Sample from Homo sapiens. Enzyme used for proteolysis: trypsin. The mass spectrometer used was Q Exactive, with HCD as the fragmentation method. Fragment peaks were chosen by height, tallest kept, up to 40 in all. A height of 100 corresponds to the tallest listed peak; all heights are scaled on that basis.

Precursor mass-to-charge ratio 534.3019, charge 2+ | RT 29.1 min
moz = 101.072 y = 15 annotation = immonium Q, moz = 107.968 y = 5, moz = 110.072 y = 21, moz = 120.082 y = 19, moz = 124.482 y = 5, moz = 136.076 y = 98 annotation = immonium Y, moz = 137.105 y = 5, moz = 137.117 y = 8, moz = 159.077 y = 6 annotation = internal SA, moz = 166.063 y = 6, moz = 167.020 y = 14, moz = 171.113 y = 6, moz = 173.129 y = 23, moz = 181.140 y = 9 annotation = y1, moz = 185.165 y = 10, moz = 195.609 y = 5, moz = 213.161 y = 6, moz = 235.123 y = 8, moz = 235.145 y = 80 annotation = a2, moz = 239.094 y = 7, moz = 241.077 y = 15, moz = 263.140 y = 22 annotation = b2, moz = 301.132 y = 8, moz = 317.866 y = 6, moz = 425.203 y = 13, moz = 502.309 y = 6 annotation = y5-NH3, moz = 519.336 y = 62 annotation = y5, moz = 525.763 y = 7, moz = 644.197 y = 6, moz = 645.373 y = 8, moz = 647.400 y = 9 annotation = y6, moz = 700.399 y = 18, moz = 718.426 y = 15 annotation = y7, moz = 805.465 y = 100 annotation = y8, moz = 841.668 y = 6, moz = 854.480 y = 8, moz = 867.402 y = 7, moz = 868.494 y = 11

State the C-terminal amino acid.
Arginine, i.e. R.

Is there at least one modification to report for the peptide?
Yes, modified as follows: a heavy SILAC label on R10.

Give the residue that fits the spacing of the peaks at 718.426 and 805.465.
That is a gap of 87.039, so it matches serine (S) (residue mass 87.032).

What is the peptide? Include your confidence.
YVSAQPLAGR[Label:13C(6)]
How sure: 99%
Not ruled out: none

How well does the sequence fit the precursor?
Error in ppm: +2.4 (calculated m/z 534.3006).

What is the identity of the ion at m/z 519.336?
m/z 519.336 = y5; the last 5 residues (PLAGR), charge 1+.

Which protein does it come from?
Gamma-tubulin complex component 2 (TUBGCP2, Q9BSJ2), residues 232 to 241.

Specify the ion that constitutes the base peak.
m/z 805.465 = y8; the last 8 residues (SAQPLAGR), charge 1+.